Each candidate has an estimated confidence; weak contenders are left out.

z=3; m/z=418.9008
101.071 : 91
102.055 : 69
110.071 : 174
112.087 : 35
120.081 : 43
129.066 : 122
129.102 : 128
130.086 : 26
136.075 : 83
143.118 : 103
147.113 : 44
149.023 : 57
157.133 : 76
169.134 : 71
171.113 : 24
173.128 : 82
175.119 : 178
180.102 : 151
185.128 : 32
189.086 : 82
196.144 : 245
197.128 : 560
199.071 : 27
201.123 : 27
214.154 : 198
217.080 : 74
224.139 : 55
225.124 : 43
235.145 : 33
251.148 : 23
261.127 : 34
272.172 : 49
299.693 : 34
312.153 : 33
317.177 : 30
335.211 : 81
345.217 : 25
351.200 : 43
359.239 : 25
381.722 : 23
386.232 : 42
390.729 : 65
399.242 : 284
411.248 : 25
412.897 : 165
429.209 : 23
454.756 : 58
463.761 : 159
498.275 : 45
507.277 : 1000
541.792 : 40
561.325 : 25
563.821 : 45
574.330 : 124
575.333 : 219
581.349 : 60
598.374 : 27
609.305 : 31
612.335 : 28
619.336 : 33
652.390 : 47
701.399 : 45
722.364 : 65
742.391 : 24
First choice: QISEQAGIRPR (99%)
Mods: none
Elemental formula: C52H91N19O17
Theoretical neutral mass: 1253.6840 Da
Bond coverage: 8 of 10
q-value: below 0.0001
Measured neutral mass: 1253.681 Da
Order taken from the database: G7-R9
Peak annotations: 101.071 a1 | 102.055 imm. E | 112.087 imm. R-NH3 | 129.066 int(AG) | 143.118 int(GI-CO) | 171.113 int(GI) | 173.128 int(IS-CO) | 175.119 y1 | 189.086 int(SE-CO) | 199.071 int(SE-H2O) | 201.123 int(IS) | 214.154 a2 | 217.080 int(SE) | 224.139 b2-H2O | 225.124 b2-NH3 | 272.172 y2 | 299.693 y5(2+) | 312.153 b3-NH3 | 335.211 y6(2+) | 390.729 y7-NH3(2+) | 399.242 y7(2+) | 411.248 y3-NH3 | 412.897 precursor-H2O(3+) | 454.756 y8-H2O(2+) | 463.761 y8(2+) | 498.275 y9-H2O(2+) | 507.277 y9(2+) | 563.821 y10(2+) | 581.349 y5-NH3 | 598.374 y5 | 652.390 y6-NH3

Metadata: Cleaved with trypsin. Instrument: Orbitrap Exploris 480 (fragmentation by HCD).